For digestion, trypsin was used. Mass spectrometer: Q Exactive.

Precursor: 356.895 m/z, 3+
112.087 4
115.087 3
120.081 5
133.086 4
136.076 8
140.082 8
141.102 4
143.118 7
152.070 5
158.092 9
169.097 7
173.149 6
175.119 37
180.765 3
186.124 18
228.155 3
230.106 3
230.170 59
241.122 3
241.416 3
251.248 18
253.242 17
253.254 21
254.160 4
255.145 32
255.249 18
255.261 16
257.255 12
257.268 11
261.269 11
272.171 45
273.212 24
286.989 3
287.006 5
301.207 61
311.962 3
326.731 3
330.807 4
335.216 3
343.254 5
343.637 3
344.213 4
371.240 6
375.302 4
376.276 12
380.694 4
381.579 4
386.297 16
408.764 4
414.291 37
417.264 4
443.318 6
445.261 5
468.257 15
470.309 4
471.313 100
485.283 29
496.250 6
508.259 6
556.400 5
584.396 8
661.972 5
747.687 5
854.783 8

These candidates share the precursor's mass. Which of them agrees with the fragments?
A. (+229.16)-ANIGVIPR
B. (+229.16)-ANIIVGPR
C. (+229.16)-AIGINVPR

C, namely (+229.16)-AIGINVPR. b and y ions matched to peaks: 3 for A, 3 for B and 9 for C.

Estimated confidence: 0.99
Peak assignments:
ion	m/z
y1	175.119
y2	272.171
y3	371.240
y3++	186.124
y4	485.283
b1	301.207
b2	414.291
b3	471.313
b4	584.396
y1-NH3	158.092
y2-H2O	254.160
y2-NH3	255.145
y4-NH3	468.257
a1	273.212
a2	386.297
a3	443.318
a4	556.400
immonium R-NH3	112.087
tag ion	230.170